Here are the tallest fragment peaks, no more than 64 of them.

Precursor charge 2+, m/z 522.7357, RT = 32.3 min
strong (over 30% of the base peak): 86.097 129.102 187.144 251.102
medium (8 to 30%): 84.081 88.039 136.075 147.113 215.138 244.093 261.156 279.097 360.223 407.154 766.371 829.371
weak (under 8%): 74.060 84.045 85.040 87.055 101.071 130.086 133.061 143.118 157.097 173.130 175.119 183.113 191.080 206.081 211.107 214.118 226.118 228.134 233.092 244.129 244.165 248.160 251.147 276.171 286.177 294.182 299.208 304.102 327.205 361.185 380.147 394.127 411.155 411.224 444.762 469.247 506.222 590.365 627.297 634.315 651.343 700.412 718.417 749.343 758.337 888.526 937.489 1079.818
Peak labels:
- 147.113: y1
- 261.156: y2
- 360.223: y3
- 651.343: y5
- 766.371: y6
- 279.097: b2
- 394.127: b3
- 129.102: y1-H2O
- 130.086: y1-NH3
- 244.129: y2-NH3
- 634.315: y5-NH3
- 749.343: y6-NH3
- 88.039: a1
- 251.102: a2
- 214.118: internal VN
- 244.093: internal DQ
- 407.154: internal YDQ
- 506.222: internal DQYV
- 84.045: immonium Q-NH3
- 84.081: immonium K-NH3
- 87.055: immonium N
- 101.071: immonium Q
- 136.075: immonium Y
Possible peptides:
- DYDQYVNK 99%
Modified residues: none
Calculated mass: 1043.4560 Da
Precursor error: +0.8 ppm
Share of listed intensity explained: 56%
Bond coverage: 5 of 7
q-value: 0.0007
Order taken from the database: D1-Y2, Q4-Y5

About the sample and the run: This one is from Maribacter sp. MAR_2009_72. Sample details: strain: MAR_2009_72 (DSM 29384); material: cells; medium: HaHa_100V with 0.3 g/L casamino acids; treatment: galactose; dose: 2 g/L; time: harvest at OD600 0.25. Peptides were produced with trypsin as the protease. Recorded with HCD fragmentation (instrument: Q Exactive HF).